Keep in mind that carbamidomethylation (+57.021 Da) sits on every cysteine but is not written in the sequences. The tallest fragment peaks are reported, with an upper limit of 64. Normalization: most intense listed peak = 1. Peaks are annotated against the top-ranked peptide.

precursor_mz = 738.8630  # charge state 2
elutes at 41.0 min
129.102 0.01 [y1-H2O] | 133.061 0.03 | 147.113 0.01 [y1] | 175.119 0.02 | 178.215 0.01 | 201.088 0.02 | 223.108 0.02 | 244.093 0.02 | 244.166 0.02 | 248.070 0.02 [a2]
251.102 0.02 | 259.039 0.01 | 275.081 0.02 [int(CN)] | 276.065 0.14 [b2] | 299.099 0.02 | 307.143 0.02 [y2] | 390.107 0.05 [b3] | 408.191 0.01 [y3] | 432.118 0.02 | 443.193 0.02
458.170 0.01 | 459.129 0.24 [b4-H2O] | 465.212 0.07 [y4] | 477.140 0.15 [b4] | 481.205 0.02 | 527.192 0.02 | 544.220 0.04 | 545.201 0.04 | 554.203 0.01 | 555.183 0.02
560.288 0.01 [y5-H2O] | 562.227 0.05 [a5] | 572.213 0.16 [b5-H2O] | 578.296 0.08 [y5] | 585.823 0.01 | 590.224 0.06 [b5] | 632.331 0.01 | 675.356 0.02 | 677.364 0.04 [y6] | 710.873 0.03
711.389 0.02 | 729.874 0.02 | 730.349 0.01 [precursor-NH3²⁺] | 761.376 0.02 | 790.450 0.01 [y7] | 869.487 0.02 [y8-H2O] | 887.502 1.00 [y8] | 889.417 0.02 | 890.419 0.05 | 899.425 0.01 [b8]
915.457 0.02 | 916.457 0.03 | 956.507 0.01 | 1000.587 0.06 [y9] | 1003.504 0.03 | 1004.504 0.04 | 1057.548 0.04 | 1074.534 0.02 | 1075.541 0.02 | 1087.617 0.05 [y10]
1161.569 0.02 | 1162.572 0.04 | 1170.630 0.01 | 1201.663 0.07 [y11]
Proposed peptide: DCNSIPLVLGTCK, probability 99%
Molecular formula: C61H105N17O21S2
Theoretical neutral mass: 1475.7112 Da
Explained intensity: 73%
Bonds covered: 11 of 12

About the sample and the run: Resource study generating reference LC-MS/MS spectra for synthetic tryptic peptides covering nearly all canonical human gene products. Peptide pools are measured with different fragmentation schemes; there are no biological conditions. The sample: run type: standard. Which fragmentation method? HCD. The sample consists of synthetic peptides.